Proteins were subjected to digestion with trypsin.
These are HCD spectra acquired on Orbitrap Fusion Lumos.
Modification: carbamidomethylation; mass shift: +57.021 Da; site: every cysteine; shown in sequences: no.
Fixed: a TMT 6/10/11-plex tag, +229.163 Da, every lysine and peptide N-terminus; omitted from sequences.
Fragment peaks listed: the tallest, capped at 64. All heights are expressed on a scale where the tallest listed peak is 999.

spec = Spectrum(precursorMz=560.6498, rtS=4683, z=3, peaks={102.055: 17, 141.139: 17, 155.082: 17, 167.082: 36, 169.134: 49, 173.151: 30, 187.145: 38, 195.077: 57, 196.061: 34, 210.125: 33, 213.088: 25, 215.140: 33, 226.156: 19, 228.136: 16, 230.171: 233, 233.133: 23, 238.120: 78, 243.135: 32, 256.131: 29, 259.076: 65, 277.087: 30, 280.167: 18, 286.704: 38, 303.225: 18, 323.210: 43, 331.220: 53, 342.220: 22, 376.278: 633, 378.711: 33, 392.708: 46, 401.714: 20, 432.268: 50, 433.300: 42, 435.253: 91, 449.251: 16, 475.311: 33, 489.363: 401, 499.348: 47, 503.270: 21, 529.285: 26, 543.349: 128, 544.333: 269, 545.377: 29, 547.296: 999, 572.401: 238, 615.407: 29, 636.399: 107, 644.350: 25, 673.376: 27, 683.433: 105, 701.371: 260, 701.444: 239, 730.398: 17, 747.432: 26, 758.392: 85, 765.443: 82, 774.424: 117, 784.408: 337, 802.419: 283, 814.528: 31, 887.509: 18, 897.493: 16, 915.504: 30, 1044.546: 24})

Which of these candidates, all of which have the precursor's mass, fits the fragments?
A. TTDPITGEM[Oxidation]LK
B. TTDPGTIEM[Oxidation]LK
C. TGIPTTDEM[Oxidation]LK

TTDPGTIEM[Oxidation]LK, choice B. b and y ions that find a matching peak: 10 for A, 12 for B and 7 for C.

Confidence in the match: 0.99
Explained peaks:
  102.055 imm E
  155.082 internal PG
  187.145 internal TI-CO
  213.088 internal DP
  215.140 internal TI
  230.171 cleaved tag
  238.120 internal PGT-H2O
  243.135 internal IE
  256.131 internal PGT
  259.076 internal EM[Oxidation]-H2O
  277.087 internal EM[Oxidation]
  303.225 a1
  331.220 b1
  376.278 y1
  432.268 b2
  489.363 y2
  529.285 b3-H2O
  547.296 b3
  572.401 y3-CH4SO
  636.399 y3
  644.350 b4
  673.376 a5
  701.371 b5
  701.444 y4-CH4SO
  747.432 y4-H2O
  765.443 y4
  774.424 a6
  784.408 b6-H2O
  802.419 b6
  814.528 y5-CH4SO
  887.509 a7
  897.493 b7-H2O
  915.504 b7
  1044.546 b8